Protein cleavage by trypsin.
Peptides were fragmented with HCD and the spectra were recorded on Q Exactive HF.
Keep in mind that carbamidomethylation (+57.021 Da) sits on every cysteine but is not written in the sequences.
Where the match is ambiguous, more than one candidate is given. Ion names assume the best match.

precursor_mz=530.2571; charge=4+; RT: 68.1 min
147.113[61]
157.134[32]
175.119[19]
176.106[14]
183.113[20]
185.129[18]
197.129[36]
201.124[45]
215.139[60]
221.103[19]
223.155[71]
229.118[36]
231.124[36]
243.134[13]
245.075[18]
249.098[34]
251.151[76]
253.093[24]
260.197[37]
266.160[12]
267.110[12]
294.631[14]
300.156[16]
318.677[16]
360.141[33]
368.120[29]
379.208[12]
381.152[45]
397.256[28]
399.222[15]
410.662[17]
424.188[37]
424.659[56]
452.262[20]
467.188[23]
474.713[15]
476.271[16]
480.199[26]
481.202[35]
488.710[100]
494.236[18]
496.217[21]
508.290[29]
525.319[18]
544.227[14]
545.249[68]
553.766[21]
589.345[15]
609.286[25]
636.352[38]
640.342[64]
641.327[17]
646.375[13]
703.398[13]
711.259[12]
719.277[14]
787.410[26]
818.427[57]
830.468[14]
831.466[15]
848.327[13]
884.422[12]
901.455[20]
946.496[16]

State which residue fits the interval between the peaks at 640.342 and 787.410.
Observed difference: 147.068. Matching residue: phenylalanine (F). Residue mass: 147.068.

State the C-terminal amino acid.
Lysine (K).

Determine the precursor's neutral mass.
The m/z less the proton mass (1.00728), all multiplied by 4, is 2116.999 Da.

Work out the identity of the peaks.
488.71 (b8++), 545.25 (b9++), 640.34 (y5), 147.11 (y1), 381.15 (int DQH), 424.19 (b7++), 260.20 (y2), 481.20 (int VHDE), 508.29 (y4-NH3), 368.12 (int HDD), 397.26 (y3), 787.41 (y6), 480.20 (b8-NH3++), 609.29 (b10++), 467.19 (int HDDV), 496.22 (b4), 901.46 (y7), 494.24 (int DQHI), 525.32 (y4), 379.21 (int QHI), 884.42 (y7-NH3), 266.16 (b2)

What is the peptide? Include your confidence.
KHDDVHDELQNFDQHIK
Confidence in the match: very high, 99%

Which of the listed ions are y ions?
y1, y2, y3, y4, y5, y6 and y7.

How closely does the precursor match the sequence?
The calculated m/z is 530.2554, so the error is +3.1 ppm.

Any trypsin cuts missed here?
1 in total, after K1.